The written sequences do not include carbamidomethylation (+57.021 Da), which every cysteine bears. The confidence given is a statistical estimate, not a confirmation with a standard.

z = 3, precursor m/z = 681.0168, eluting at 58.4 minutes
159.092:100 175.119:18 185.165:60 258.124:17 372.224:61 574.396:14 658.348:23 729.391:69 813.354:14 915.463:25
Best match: VITNAEEAQVAWAATNPQK - about even, 60%
Observed mass: 2040.029 Da
Peak identities:
372.224,y3+
658.348,y6+
729.391,y7+
915.463,y8+
185.165,a2+
258.124,internal AW
159.092,imm W

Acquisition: This sample is of Microbacterium sp. origin. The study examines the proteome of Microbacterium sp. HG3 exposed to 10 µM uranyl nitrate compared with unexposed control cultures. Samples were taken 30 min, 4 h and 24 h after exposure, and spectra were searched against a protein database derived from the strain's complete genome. Conditions of this sample: strain: HG3. Digestion enzyme: trypsin. Recorded on Q Exactive HF.